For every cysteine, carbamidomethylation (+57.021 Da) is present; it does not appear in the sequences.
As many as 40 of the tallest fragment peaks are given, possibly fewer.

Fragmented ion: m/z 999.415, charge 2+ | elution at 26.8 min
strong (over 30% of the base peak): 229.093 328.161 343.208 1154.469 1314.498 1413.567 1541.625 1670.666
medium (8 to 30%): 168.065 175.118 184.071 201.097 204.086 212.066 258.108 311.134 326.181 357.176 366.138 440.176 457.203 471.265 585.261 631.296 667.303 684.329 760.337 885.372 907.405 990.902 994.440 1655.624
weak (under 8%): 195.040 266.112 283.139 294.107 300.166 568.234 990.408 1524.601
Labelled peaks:
y1	175.118
y3	343.208
y4	471.265
y5	631.296
y6	760.337
y7	907.405
y8	994.440
y9	1154.469
y10	1314.498
y11	1413.567
y12	1541.625
y13	1670.666
y14++	885.372
b2	229.093
b3	328.161
b4	457.203
b5	585.261
b6	684.329
b13	1655.624
y3-NH3	326.181
y12-NH3	1524.601
b2-NH3	212.066
b3-NH3	311.134
b4-NH3	440.176
b5-NH3	568.234
b6-NH3	667.303
a2	201.097
a3	300.166
precursor-H2O++	990.408
precursor-NH3++	990.902
int. EQ	258.108
int. VEQ	357.176
Best candidate: NNVEQVCCSFECQPAR 0.99
PTMs: only the fixed ones
Formula: C79H124N26O29S3
Calculated mass: 1996.8190 Da
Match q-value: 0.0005
Measured neutral mass: 1996.815 Da

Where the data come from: The peptides result from digestion with trypsin. Fragmentation was done with HCD.